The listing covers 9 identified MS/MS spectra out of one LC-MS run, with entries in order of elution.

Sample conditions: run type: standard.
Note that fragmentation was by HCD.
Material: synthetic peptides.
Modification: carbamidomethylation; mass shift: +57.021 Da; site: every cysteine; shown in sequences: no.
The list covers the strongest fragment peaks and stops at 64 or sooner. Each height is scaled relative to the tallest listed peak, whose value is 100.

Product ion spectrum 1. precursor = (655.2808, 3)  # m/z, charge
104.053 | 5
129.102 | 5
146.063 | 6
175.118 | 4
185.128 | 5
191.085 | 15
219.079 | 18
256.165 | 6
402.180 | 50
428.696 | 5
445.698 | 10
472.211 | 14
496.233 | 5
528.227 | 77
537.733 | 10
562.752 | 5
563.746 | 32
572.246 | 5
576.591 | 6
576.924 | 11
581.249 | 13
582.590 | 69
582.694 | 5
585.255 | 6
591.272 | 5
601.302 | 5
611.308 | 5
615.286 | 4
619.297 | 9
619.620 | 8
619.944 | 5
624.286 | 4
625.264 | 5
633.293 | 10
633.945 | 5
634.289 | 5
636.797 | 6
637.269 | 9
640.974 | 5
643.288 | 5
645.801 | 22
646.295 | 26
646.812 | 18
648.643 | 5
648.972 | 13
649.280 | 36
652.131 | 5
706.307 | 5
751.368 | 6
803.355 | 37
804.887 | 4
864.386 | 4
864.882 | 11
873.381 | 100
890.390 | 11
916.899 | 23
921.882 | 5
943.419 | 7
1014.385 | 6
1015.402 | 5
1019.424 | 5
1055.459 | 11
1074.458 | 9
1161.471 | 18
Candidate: MSPERSQEESPEGDTER (90%)
PTMs: none | Chemical formula: C76H122N24O35S | Cleavages seen: 7 of 16
Fragment ions: 104.053 -> imm M, 175.118 -> y1, 191.085 -> a2, 219.079 -> b2, 402.180 -> y7++, 445.698 -> y8++, 537.733 -> b9++, 572.246 -> b10-H2O++, 581.249 -> b10++, 582.590 -> y15+++, 649.280 -> p-H2O+++, 706.307 -> y6, 803.355 -> y7, 864.386 -> y15-H2O++, 864.882 -> y15-NH3++, 873.381 -> y15++, 890.390 -> y8, 916.899 -> y16++, 1019.424 -> y9, 1074.458 -> b9, 1161.471 -> b10

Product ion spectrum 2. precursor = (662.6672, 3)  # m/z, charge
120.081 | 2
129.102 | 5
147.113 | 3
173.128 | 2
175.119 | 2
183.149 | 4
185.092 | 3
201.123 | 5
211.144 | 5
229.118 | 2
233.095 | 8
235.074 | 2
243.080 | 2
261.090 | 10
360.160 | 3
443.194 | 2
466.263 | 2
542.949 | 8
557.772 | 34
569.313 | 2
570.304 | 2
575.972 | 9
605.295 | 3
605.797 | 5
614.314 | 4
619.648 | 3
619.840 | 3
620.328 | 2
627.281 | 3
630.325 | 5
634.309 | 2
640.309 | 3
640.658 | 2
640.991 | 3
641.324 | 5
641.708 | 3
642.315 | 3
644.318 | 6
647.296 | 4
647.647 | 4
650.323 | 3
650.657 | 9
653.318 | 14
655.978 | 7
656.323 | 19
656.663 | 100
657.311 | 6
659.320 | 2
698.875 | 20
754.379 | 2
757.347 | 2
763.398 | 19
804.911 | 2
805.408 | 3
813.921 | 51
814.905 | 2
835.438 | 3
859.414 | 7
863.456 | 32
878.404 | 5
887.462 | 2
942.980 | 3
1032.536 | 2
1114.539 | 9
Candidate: EMVTEASTHLFHATKQR (90%)
PTMs: none | Chemical formula: C85H136N26O27S | Cleavages seen: 8 of 16
Fragment ions: 120.081 -> imm F, 173.128 -> internal VT-CO, 175.119 -> y1, 201.123 -> internal VT, 233.095 -> a2, 243.080 -> b2-H2O, 261.090 -> b2, 360.160 -> b3, 443.194 -> b4-H2O, 542.949 -> y14+++, 569.313 -> y9++, 575.972 -> y15+++, 619.648 -> y16+++, 619.840 -> y10++, 656.663 -> p-H2O+++, 698.875 -> y12++, 763.398 -> y13++, 804.911 -> y14-H2O++, 805.408 -> y14-NH3++, 813.921 -> y14++, 863.456 -> y15++

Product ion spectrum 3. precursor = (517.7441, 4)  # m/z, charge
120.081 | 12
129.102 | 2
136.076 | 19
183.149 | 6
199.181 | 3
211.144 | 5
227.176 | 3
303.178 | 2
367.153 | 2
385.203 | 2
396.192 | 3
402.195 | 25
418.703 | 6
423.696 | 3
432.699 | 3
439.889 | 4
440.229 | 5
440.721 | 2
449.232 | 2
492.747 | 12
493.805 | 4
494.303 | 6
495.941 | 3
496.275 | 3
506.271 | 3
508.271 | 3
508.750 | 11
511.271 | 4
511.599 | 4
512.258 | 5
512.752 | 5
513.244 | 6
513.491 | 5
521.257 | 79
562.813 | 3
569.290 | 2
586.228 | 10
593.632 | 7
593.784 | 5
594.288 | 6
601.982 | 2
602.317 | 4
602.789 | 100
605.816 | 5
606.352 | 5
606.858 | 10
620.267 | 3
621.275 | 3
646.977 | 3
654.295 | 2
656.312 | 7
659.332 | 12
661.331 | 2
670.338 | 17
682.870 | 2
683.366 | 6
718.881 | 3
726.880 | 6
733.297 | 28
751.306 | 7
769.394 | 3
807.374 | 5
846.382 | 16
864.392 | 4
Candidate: ECDKAFIYGSQLSEHQR (99%)
PTMs: only the fixed ones | Chemical formula: C88H134N26O30S | Cleavages seen: 10 of 16
Fragment ions: 120.081 -> imm F, 136.076 -> imm Y, 303.178 -> y2, 367.153 -> b6-H2O++, 385.203 -> y6++, 402.195 -> y10+++, 423.696 -> b7-H2O++, 432.699 -> b7++, 439.889 -> y11+++, 440.721 -> y7-NH3++, 449.232 -> y7++, 492.747 -> y8++, 512.258 -> y9-H2O++, 513.244 -> p-H2O++++, 513.491 -> p-NH3++++, 521.257 -> y9++, 586.228 -> b5-H2O, 593.632 -> y15+++, 593.784 -> y10-H2O++, 594.288 -> y10-H2O++ 13C, 602.789 -> y10++, 646.977 -> y16+++, 656.312 -> y5, 659.332 -> y11++, 733.297 -> b6-H2O, 751.306 -> b6, 769.394 -> y6, 846.382 -> b7-H2O, 864.392 -> b7

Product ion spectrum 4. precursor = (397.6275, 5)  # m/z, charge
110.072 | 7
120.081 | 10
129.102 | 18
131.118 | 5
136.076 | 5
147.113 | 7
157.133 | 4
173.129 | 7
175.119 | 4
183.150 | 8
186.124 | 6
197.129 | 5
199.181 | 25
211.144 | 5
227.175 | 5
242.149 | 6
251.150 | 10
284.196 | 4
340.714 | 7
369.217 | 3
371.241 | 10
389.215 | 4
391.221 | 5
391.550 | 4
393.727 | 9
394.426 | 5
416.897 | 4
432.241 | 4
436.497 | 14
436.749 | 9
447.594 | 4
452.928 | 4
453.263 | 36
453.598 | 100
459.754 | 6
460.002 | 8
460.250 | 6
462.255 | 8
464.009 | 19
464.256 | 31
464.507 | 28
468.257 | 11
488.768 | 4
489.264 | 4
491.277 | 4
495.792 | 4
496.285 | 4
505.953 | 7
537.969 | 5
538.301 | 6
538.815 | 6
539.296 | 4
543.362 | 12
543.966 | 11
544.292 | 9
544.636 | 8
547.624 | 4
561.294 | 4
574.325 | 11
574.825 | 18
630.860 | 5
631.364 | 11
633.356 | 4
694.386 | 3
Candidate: LQLNLHQTLHTGEKPVR (90%)
PTMs: none | Chemical formula: C87H146N28O25 | Cleavages seen: 9 of 16
Fragment ions: 110.072 -> imm H, 175.119 -> y1, 186.124 -> y3++, 242.149 -> b2, 371.241 -> y3, 393.727 -> y7++, 462.255 -> y8++, 468.257 -> y12+++, 505.953 -> y13+++, 543.966 -> y14+++, 633.356 -> y11++

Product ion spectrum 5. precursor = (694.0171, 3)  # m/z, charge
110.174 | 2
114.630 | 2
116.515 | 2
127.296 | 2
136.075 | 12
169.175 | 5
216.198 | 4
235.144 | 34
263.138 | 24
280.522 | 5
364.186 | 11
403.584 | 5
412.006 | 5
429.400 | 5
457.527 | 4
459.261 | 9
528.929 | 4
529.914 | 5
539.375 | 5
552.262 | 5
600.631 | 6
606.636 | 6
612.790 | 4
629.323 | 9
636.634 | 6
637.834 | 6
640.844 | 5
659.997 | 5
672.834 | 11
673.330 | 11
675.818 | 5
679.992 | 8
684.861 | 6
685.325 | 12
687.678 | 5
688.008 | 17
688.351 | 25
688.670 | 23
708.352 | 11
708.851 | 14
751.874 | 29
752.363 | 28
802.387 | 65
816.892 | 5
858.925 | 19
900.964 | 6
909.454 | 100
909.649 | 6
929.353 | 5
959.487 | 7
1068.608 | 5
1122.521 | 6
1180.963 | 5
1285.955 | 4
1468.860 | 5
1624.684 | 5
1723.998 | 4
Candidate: YVTLTSASPSWQRYQHR (90%)
PTMs: none | Chemical formula: C93H138N28O27 | Cleavages seen: 7 of 16
Fragment ions: 136.075 -> imm Y, 235.144 -> a2, 263.138 -> b2, 364.186 -> b3, 459.261 -> b4-H2O, 606.636 -> y15+++, 629.323 -> y9++, 672.834 -> y10++, 673.330 -> y10++ 13C, 688.008 -> p-H2O+++, 688.351 -> p-NH3+++, 708.352 -> y11++, 708.851 -> y11++ 13C, 751.874 -> y12++, 802.387 -> y13++, 858.925 -> y14++, 909.454 -> y15++

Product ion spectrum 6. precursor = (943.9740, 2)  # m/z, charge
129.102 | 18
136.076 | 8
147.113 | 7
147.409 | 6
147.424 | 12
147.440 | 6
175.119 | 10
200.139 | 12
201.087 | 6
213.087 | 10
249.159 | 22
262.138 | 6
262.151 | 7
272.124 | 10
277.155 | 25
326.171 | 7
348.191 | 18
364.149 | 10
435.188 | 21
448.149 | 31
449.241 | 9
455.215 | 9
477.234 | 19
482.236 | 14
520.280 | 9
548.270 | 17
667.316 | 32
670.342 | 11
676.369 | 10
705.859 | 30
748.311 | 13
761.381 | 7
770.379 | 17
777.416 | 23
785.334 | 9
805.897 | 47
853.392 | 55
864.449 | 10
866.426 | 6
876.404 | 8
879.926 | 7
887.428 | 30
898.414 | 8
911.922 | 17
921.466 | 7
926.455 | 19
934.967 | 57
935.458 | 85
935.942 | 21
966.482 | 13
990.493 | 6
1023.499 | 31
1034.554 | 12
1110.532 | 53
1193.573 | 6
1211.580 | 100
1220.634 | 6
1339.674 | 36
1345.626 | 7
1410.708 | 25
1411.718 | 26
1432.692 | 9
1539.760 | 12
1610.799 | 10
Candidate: IYAEAKTSGIWGQGYSR (99%)
PTMs: none | Chemical formula: C85H127N23O26 | Cleavages seen: 14 of 16
Fragment ions: 136.076 -> imm Y, 175.119 -> y1, 200.139 -> internal AK, 201.087 -> internal AE, 249.159 -> a2, 262.151 -> y2, 272.124 -> internal AEA, 277.155 -> b2, 348.191 -> b3, 364.149 -> internal YAE, 435.188 -> internal YAEA, 449.241 -> a4, 477.234 -> b4, 482.236 -> y4, 520.280 -> a5, 548.270 -> b5, 667.316 -> y6, 670.342 -> y12++, 676.369 -> b6, 705.859 -> y13++, 761.381 -> y14-H2O++, 770.379 -> y14++, 777.416 -> b7, 805.897 -> y15++, 853.392 -> y7, 864.449 -> b8, 887.428 -> y16++, 921.466 -> b9, 934.967 -> p-H2O++, 935.458 -> p-NH3++, 966.482 -> y8, 1023.499 -> y9, 1034.554 -> b10, 1110.532 -> y10, 1193.573 -> y11-H2O, 1211.580 -> y11, 1220.634 -> b11, 1339.674 -> y12, 1410.708 -> y13, 1411.718 -> y13 13C, 1539.760 -> y14, 1610.799 -> y15

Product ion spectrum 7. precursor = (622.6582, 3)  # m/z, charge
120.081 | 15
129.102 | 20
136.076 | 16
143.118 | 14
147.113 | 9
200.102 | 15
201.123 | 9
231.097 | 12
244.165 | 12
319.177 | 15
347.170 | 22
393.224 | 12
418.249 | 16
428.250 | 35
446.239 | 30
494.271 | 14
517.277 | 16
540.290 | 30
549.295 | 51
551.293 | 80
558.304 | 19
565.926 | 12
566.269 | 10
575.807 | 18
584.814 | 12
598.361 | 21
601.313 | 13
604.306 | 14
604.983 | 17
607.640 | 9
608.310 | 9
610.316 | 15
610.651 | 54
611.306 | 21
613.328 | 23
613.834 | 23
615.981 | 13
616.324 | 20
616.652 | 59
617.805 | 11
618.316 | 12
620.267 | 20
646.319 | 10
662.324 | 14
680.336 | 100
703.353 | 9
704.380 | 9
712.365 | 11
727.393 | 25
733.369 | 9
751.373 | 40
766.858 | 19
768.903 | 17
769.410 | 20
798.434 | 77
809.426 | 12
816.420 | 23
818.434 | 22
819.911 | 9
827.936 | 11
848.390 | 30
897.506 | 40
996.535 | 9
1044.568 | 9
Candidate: ETVLKISENTAEGTAFR (99%)
PTMs: none | Chemical formula: C80H132N22O29 | Cleavages seen: 8 of 16
Fragment ions: 120.081 -> imm F, 231.097 -> b2, 393.224 -> y3, 494.271 -> y4, 549.295 -> b10-H2O++, 551.293 -> y5, 558.304 -> b10++, 584.814 -> b11-H2O++, 616.652 -> p-H2O+++, 662.324 -> y6-H2O, 680.336 -> y6, 703.353 -> y13-H2O++, 712.365 -> y13++, 751.373 -> y7, 768.903 -> y14++, 769.410 -> y14++ 13C, 809.426 -> y15-H2O++, 818.434 -> y15++, 996.535 -> b9-H2O

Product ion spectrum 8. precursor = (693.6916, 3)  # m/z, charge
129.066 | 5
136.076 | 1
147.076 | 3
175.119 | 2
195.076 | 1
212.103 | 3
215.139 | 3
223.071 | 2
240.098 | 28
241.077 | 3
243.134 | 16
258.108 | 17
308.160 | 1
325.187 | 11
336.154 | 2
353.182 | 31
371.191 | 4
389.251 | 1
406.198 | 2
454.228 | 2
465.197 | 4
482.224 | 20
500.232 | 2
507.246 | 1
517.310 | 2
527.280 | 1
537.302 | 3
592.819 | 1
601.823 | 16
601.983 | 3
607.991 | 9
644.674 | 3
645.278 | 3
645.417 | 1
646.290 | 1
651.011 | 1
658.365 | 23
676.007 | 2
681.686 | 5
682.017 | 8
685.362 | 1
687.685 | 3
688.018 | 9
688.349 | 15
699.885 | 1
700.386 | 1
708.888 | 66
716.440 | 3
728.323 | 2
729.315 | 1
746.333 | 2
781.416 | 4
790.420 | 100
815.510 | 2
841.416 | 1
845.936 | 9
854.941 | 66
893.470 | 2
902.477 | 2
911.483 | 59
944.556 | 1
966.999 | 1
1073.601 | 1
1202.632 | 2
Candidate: EQLEYTIEEEVAKQTIR (99%)
PTMs: none | Chemical formula: C90H147N23O33 | Cleavages seen: 13 of 16
Fragment ions: 136.076 -> imm Y, 175.119 -> y1, 215.139 -> internal TI, 240.098 -> b2-H2O, 243.134 -> internal LE, 258.108 -> b2, 353.182 -> b3-H2O, 371.191 -> b3, 389.251 -> y3, 406.198 -> internal LEY, 482.224 -> b4-H2O, 500.232 -> b4, 507.246 -> internal LEYT, 517.310 -> y4, 537.302 -> y9++, 592.819 -> y10-H2O++, 601.823 -> y10++, 607.991 -> y15+++, 658.365 -> y11++, 687.685 -> p-H2O+++, 688.018 -> p-NH3+++, 688.349 -> p-NH3+++ 13C, 699.885 -> y12-H2O++, 700.386 -> y12-H2O++ 13C, 708.888 -> y12++, 716.440 -> y6, 746.333 -> b6-H2O, 781.416 -> y13-H2O++, 790.420 -> y13++, 815.510 -> y7, 845.936 -> y14-H2O++, 854.941 -> y14++, 902.477 -> y15-H2O++, 911.483 -> y15++, 944.556 -> y8, 966.999 -> y16-NH3++, 1073.601 -> y9, 1202.632 -> y10

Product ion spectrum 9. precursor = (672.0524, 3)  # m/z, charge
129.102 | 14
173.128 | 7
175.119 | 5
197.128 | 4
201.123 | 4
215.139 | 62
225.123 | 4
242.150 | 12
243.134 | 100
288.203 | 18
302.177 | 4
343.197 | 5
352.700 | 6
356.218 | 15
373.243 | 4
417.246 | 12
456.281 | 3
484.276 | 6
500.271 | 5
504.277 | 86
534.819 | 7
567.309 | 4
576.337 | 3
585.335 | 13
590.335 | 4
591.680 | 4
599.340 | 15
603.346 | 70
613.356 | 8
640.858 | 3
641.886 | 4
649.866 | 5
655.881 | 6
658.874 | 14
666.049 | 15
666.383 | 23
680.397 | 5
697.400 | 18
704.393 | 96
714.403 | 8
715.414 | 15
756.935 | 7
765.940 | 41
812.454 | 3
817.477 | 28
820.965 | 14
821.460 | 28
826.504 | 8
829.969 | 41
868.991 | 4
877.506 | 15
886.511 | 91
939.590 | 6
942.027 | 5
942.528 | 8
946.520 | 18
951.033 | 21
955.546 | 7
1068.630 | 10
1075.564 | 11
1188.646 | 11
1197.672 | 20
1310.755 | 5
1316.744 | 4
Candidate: LELQTLKLEELTVSELR (99%)
PTMs: none | Chemical formula: C89H156N22O30 | Cleavages seen: 16 of 16
Fragment ions: 173.128 -> internal TV-CO, 175.119 -> y1, 201.123 -> internal TV, 215.139 -> a2, 225.123 -> b2-H2O, 242.150 -> internal LQ, 243.134 -> b2, 288.203 -> y2, 302.177 -> y5++, 343.197 -> internal LQT, 352.700 -> y6++, 356.218 -> b3, 417.246 -> y3, 456.281 -> a4, 484.276 -> b4, 500.271 -> internal KLEE, 504.277 -> y4, 534.819 -> b9++, 567.309 -> b5-H2O, 590.335 -> b10-H2O++, 599.340 -> b10++, 603.346 -> y5, 649.866 -> y11-H2O++, 655.881 -> b11++, 658.874 -> y11++, 666.049 -> p-H2O+++, 666.383 -> p-NH3+++, 680.397 -> b6-H2O, 697.400 -> b12-H2O++, 704.393 -> y6, 715.414 -> y12++, 756.935 -> y13-H2O++, 765.940 -> y13++, 817.477 -> y7, 820.965 -> y14-H2O++, 821.460 -> y14-NH3++, 826.504 -> b7, 829.969 -> y14++, 877.506 -> y15-H2O++, 886.511 -> y15++, 939.590 -> b8, 942.027 -> y16-H2O++, 942.528 -> y16-NH3++, 946.520 -> y8, 951.033 -> y16++, 1068.630 -> b9, 1075.564 -> y9, 1188.646 -> y10, 1197.672 -> b10, 1310.755 -> b11, 1316.744 -> y11